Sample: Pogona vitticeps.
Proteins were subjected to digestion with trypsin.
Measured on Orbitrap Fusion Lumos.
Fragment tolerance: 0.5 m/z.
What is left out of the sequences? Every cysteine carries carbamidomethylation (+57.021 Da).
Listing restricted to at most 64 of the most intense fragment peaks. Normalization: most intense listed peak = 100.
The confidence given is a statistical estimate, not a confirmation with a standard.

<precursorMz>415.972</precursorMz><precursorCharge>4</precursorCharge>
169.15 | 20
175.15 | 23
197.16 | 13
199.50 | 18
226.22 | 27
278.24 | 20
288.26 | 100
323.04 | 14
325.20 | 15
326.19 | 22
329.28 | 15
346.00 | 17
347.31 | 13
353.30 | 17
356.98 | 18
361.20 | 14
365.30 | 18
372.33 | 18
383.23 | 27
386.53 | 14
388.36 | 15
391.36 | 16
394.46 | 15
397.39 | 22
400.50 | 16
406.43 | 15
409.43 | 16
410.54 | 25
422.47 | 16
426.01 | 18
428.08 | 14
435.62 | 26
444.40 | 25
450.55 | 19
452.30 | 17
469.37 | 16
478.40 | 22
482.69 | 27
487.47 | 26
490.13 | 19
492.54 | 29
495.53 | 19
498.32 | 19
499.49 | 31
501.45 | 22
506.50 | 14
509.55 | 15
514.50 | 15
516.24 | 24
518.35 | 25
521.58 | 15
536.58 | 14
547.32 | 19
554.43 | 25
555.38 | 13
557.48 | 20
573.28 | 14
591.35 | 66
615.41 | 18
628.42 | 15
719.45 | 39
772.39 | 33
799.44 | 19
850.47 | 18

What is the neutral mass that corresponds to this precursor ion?
1659.859 Da; that is (m/z − 1.00728) times 4.

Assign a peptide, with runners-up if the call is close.
TKPVEAANMKTSDIR [0.99]

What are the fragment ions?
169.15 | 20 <unassigned>
175.15 | 23 <y1>
197.16 | 13 <unassigned>
199.50 | 18 <unassigned>
226.22 | 27 <unassigned>
278.24 | 20 <unassigned>
288.26 | 100 <y2>
323.04 | 14 <unassigned>
325.20 | 15 <unassigned>
326.19 | 22 <unassigned>
329.28 | 15 <unassigned>
346.00 | 17 <unassigned>
347.31 | 13 <unassigned>
353.30 | 17 <unassigned>
356.98 | 18 <unassigned>
361.20 | 14 <unassigned>
365.30 | 18 <unassigned>
372.33 | 18 <unassigned>
383.23 | 27 <unassigned>
386.53 | 14 <unassigned>
388.36 | 15 <unassigned>
391.36 | 16 <unassigned>
394.46 | 15 <unassigned>
397.39 | 22 <unassigned>
400.50 | 16 <unassigned>
406.43 | 15 <b8++>
409.43 | 16 <unassigned>
410.54 | 25 <unassigned>
422.47 | 16 <unassigned>
426.01 | 18 <y7++>
428.08 | 14 <unassigned>
435.62 | 26 <unassigned>
444.40 | 25 <unassigned>
450.55 | 19 <unassigned>
452.30 | 17 <unassigned>
469.37 | 16 <unassigned>
478.40 | 22 <unassigned>
482.69 | 27 <y8++>
487.47 | 26 <unassigned>
490.13 | 19 <y4>
492.54 | 29 <unassigned>
495.53 | 19 <unassigned>
498.32 | 19 <unassigned>
499.49 | 31 <unassigned>
501.45 | 22 <unassigned>
506.50 | 14 <unassigned>
509.55 | 15 <unassigned>
514.50 | 15 <unassigned>
516.24 | 24 <unassigned>
518.35 | 25 <y9++>
521.58 | 15 <unassigned>
536.58 | 14 <unassigned>
547.32 | 19 <unassigned>
554.43 | 25 <unassigned>
555.38 | 13 <unassigned>
557.48 | 20 <unassigned>
573.28 | 14 <unassigned>
591.35 | 66 <y5>
615.41 | 18 <unassigned>
628.42 | 15 <unassigned>
719.45 | 39 <y6>
772.39 | 33 <unassigned>
799.44 | 19 <unassigned>
850.47 | 18 <y7>

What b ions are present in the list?
b8.

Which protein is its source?
Src substrate cortactin isoform X1 (CTTN, A0ABM5F9F7), residues 336 to 350.

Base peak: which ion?
The peak at m/z 288.26 is the ion y2, which here means the last 2 residues (IR), charge 1+.